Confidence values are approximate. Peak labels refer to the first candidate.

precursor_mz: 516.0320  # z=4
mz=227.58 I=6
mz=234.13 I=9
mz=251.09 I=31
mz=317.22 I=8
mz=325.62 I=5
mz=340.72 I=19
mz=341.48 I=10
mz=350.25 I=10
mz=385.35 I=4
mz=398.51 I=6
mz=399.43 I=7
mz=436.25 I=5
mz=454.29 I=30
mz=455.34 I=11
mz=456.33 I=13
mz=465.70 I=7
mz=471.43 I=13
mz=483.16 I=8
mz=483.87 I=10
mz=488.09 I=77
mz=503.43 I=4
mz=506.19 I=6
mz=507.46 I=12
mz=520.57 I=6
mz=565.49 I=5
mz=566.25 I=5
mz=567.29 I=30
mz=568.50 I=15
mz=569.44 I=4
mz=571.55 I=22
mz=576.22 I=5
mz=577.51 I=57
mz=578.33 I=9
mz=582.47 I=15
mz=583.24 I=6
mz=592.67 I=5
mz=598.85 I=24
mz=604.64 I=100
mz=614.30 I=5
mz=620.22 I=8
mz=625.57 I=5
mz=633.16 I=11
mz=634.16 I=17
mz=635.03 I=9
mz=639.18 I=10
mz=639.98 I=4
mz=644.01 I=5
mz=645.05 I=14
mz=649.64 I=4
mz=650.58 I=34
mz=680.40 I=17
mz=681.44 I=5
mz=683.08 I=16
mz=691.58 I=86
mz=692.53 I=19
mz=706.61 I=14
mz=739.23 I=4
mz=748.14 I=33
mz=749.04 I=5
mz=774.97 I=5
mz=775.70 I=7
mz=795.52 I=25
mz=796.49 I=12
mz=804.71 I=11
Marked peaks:
y15+++: 604.64
b11++: 691.58
b9++: 577.51
b12++: 748.14
b2: 251.09
y4: 454.29
y5: 567.29
y7 or b13-H2O++: 795.52
y14+++: 571.55
y6++: 340.72
y6: 680.40
y12++: 706.61
b7++: 456.33
b13++: 804.71
y4 M+1: 455.34
b3: 350.25
y3: 317.22
y4++: 227.58
y6 M+1: 681.44
y4-H2O: 436.25
y13++: 774.97
b5++: 325.62
Assignment: IHVYHFNQNLDLLHIGK
Assignment confidence: 99%
PTMs: none
Calculated mass: 2060.0956 Da
Mass error: +1.6 ppm
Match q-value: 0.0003
Observed mass: 2060.099 Da
Order not fixed by the main ion series: I1-H2, F6-N7, Q8-N9, L10-D11, I15-K17

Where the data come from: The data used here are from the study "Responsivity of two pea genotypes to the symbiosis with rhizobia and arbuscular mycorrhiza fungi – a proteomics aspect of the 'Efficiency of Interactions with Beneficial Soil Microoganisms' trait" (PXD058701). The material is from Lathyrus oleraceus. The study compares root proteome responses of a highly symbiotically responsive pea genotype (k-8274) and a low-responsive genotype (k-3358) grown in non-sterile soil. Plants were left uninoculated, given mineral nitrogen, inoculated with rhizobia, or co-inoculated with rhizobia and arbuscular mycorrhizal fungi, and roots were harvested after four weeks. This deposit holds only a subset of runs (control and rhizobia plus AMF). Conditions of this sample: strain: k-3358 (low responsive); material: root; treatment: non-inoculated control; time: 4 weeks growth; medium: non-sterile soil. Protease used: trypsin. Mass spectrometer LTQ Orbitrap, fragmentation CID. MS2 resolution: low (0.5 m/z tolerance).